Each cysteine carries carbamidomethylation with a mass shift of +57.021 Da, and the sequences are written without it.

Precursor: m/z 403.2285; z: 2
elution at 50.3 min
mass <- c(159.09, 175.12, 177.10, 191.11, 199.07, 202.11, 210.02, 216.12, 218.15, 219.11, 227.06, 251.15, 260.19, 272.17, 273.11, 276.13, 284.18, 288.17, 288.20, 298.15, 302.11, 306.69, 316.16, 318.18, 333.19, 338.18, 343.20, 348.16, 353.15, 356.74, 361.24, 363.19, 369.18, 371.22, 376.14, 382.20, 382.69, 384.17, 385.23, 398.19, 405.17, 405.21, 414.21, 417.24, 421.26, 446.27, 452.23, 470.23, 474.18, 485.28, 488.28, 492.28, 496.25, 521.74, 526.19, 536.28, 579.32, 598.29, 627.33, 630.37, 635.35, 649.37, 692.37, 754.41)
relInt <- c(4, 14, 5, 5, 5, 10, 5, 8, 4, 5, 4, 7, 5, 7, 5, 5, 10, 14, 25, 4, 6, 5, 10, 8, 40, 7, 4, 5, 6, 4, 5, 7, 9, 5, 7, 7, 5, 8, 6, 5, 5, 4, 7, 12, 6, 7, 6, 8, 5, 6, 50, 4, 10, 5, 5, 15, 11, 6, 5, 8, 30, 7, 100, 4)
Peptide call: LGFAEIR
Chance of being right: 0.99
Alternatives: none in contention
Modified residues: none
Calculated mass: 804.4494 Da
Share of listed intensity explained: 40%
Backbone bonds with an ion: 6 of 6
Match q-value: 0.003
Protein: Phage particle protein (gp38, A9J7C7)
Position in protein: 144-150
Neutral mass: 804.442 Da
Peak annotations: y1 at 175.12, int. GFA at 276.13, y2 at 288.20, b3 at 318.18, y6-NH3++ at 338.18, int. GFAE at 405.17, y3 at 417.24, y4 at 488.28, y5 at 635.35, y6 at 692.37

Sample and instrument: Origin (species): Pseudomonas phage LUZ19. enzyme=trypsin. The spectra were recorded on impact II.